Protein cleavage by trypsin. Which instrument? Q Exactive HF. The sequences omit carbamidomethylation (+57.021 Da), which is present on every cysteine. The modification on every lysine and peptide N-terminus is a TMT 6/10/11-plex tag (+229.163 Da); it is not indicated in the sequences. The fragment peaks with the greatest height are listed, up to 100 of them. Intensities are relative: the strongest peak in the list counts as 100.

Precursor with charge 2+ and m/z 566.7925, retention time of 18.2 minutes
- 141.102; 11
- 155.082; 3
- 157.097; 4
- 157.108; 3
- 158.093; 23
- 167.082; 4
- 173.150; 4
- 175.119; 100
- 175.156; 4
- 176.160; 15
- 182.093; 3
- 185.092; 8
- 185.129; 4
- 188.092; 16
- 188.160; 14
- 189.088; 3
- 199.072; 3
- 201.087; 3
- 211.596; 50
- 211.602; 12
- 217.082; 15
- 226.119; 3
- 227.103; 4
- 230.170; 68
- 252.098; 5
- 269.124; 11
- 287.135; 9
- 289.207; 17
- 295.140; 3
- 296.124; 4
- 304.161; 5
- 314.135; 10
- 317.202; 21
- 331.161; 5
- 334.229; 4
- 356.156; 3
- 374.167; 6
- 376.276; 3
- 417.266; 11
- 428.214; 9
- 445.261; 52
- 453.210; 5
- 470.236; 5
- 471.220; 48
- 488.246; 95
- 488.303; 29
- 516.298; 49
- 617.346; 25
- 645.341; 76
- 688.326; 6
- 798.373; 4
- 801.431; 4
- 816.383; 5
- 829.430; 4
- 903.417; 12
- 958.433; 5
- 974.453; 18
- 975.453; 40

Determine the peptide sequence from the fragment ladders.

Charge 2+ and m/z 566.7925 put the neutral mass of the precursor at 1131.570 Da.

y series read C-terminus first; origin at water plus a proton (19.018):
y1 175.119: +156.101 = R
y2 304.161: +129.042 = E
y4 488.246: +184.085 = a gap (could be P + S, in either order)
y6 688.326: +200.080 = a gap (could be A + E, in either order)
y7 816.383: +128.057 = Q
Last y ion to whole peptide (MH+): 316.19 = S with the terminal +229.16

From the N-terminus, the b series, with one proton (1.007) as its origin:
b1 317.202: +316.195 = S with the terminal +229.16
b2 445.261: +128.059 = Q
b3 516.298: +71.037 = A
b4 645.341: +129.043 = E
b6 829.430: +184.089 = a gap (could be P + S, in either order)
MH+ - H2O - last b ion: 285.14 = a gap (could be E + R, or V + W, in either order)

Putting the steps together: SQAE[gap 184.089]ER. This is not a full sequence.

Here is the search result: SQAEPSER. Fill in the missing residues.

The gap of 184.089 is PS, calculated 184.085.
Total: 1131.572 Da calculated, 1131.570 Da from the precursor.

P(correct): 99%
Peak assignments:
internal PS-CO 157.097
y1-H2O 157.108
y1-NH3 158.093
internal PS-H2O 167.082
y1 175.119
internal PS 185.092
internal SE-CO 189.088
internal SE-H2O 199.072
internal AE 201.087
internal SE 217.082
internal EP 227.103
cleaved tag 230.170
y2-NH3 287.135
a1 289.207
internal EPS-H2O 296.124
y2 304.161
internal EPS 314.135
b1 317.202
y3-NH3 374.167
a2 417.266
b2 445.261
y4-H2O 470.236
y4-NH3 471.220
y4 488.246
a3 488.303
b3 516.298
a4 617.346
b4 645.341
y6 688.326
y7-H2O 798.373
a6 801.431
y7 816.383
b6 829.430